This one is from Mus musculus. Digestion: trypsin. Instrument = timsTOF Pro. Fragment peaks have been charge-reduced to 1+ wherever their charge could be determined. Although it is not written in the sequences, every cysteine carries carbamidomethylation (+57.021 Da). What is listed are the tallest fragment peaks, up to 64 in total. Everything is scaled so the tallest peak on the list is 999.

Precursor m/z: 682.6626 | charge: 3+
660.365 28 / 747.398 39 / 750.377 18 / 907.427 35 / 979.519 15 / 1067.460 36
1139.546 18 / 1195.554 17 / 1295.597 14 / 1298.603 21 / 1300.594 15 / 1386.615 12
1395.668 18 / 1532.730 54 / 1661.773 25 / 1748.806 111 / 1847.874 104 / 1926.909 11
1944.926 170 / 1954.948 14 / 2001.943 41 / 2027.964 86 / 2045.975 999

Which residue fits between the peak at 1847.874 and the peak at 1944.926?
The gap is 97.052, which matches proline (P), residue mass 97.053.

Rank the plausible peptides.
TPVSEHVTKCCSGSLVER, probability 0.99

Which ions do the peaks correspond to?
660.37 = y_6+; 747.40 = y_7+; 750.38 = b_7+; 907.43 = y_8+; 979.52 = b_9+; 1067.46 = y_9+; 1139.55 = b_10+; 1195.55 = y_10+; 1386.62 = b_12+; 1395.67 = y_12+; 1532.73 = y_13+; 1661.77 = y_14+; 1748.81 = y_15+; 1847.87 = y_16+; 1926.91 = y_17-H2O+; 1944.93 = y_17+; 2045.98 = p+